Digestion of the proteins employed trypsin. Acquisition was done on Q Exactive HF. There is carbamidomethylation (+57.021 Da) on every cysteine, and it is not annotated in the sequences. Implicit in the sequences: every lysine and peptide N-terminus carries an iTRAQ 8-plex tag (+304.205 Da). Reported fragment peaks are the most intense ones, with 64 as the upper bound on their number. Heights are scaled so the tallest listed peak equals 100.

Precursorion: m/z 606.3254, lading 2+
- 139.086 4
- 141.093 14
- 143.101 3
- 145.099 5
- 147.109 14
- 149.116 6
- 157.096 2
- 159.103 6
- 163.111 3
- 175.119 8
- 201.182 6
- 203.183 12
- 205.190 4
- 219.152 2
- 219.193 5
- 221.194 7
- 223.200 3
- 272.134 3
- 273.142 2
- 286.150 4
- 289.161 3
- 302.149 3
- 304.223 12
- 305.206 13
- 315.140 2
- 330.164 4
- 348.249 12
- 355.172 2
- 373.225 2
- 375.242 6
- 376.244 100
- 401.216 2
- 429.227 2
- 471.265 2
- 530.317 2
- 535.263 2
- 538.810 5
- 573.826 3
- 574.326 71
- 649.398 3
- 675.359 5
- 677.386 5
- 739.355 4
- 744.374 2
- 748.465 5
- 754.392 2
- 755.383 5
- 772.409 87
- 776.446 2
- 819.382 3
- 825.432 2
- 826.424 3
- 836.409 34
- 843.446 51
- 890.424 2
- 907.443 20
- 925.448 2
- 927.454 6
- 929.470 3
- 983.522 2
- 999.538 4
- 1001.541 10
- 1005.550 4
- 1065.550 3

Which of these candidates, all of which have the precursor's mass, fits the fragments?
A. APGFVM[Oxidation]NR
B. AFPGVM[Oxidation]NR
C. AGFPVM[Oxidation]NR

A

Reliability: 99%
Fragment assignments:
376.244 → b1
772.409 → y7-CH4SO
574.326 → parent-CH4SO 2+
836.409 → y7
348.249 → a1
175.119 → y1
677.386 → b4
675.359 → y6-CH4SO
748.465 → a5
739.355 → y6
819.382 → y7-NH3
272.134 → y2-NH3
289.161 → y2
649.398 → a4
302.149 → int PGF
471.265 → y4-CH4SO
776.446 → b5
401.216 → int PGFV
535.263 → y4
530.317 → b3